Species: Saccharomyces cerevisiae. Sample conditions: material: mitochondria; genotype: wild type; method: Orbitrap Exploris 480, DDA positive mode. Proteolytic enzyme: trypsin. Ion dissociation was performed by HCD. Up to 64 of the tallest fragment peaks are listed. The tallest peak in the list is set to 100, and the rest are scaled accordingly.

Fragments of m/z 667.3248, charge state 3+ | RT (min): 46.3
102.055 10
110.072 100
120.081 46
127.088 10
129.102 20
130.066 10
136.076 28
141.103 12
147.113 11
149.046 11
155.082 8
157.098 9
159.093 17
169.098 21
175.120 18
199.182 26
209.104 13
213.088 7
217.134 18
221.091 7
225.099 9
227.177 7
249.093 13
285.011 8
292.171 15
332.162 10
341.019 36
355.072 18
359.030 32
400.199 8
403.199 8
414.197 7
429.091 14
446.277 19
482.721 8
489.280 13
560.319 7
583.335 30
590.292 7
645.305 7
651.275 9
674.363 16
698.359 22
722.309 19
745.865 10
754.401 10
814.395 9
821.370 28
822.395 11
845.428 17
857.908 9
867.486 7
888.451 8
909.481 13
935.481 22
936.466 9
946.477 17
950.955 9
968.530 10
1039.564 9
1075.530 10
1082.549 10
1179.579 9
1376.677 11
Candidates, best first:
1) NDFHHAVPFGGFNASGLGR (confidence 99%)
Modifications: none
Formula: C90H126N28O25
Monoisotopic mass: 1998.9449 Da
Bond coverage: 9 of 18
From protein: Potassium-activated aldehyde dehydrogenase, mitochondrial (ALD4, P46367)
Position in protein: 479-497
Protein's organism: Saccharomyces cerevisiae
Order not fixed by the main ion series: N1-H5, G10-F12, S15-G18
Peak assignments: immonium H (110.072), immonium F (120.081), y1 (175.120), b4-NH3++ (249.093), y5 (489.280), y6 (560.319), y12++ (590.292), b5 (651.275), y7 (674.363), b6 (722.309), b7 (821.370), y10 (935.481), y11 (1082.549), y12 (1179.579)